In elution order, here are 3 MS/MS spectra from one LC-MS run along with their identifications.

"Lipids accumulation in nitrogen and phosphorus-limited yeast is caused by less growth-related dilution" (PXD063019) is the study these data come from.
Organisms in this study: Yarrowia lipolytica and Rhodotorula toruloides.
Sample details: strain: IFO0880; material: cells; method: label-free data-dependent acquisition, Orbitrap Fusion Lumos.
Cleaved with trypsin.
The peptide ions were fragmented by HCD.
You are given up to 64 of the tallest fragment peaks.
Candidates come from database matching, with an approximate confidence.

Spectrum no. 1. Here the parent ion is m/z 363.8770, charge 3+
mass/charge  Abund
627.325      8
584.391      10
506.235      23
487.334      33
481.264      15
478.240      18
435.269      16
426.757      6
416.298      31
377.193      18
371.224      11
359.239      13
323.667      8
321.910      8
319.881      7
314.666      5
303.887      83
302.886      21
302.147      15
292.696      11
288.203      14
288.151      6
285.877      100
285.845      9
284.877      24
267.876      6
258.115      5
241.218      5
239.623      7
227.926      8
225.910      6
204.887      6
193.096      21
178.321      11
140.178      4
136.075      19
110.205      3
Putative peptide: GYREPALRK, fairly high, 85%
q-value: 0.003
Ions assigned: y4 (487.334) | y3 (416.298) | b4 (506.235) | a2 (193.096) | immonium Y (136.075) | b3 (377.193) | a4 (478.240) | y7++ (435.269) | b5++ (302.147) | y5++ (292.696) | y5 (584.391) | y7-NH3++ (426.757)

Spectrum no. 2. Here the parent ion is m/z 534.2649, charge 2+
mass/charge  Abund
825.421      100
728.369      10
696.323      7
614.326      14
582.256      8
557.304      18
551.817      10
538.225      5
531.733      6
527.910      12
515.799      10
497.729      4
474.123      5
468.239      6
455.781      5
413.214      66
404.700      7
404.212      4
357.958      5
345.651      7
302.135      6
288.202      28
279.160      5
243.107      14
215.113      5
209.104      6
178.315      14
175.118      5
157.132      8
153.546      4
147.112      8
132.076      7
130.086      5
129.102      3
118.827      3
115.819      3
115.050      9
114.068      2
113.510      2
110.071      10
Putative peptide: GGQPNGPGDIR, high, 98%
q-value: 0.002
Ions assigned: y8 (825.421) | y8++ (413.214) | y2 (288.202) | y5 (557.304) | y6 (614.326) | b3 (243.107) | y7 (728.369) | b2 (115.050) | y8-NH3++ (404.700) | y9-H2O++ (468.239) | y1 (175.118) | a3 (215.113) | int. PNGPGD (538.225) | y5++ (279.160) | y8-H2O++ (404.212)

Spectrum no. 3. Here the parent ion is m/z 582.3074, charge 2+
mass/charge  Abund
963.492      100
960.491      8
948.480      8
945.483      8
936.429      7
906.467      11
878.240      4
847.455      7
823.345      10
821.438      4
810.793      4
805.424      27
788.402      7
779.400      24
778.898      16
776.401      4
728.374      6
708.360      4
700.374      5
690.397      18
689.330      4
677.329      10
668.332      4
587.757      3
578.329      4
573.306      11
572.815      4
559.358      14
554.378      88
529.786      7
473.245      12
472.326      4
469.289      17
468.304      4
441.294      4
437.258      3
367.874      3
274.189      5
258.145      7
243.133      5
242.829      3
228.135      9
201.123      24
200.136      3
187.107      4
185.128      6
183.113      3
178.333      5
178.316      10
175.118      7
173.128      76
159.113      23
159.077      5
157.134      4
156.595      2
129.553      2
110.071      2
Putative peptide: SLGTDMSVVVR, high, 99%
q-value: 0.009
Ions assigned: y9 (963.492) | a2 (173.128) | y7 (805.424) | b2 (201.123) | int. SV-CO (159.113) | y6 (690.397) | y5 (559.358) | y9-H2O++ (473.245) | y8 (906.467) | precursor-H2O++ (573.306) | y9-H2O (945.483) | y10-H2O++ (529.786) | y1 (175.118) | b3 (258.145) | y7-NH3 (788.402) | int. GT (159.077) | y2 (274.189) | y4 (472.326) | int. SV (187.107) | b2-H2O (183.113)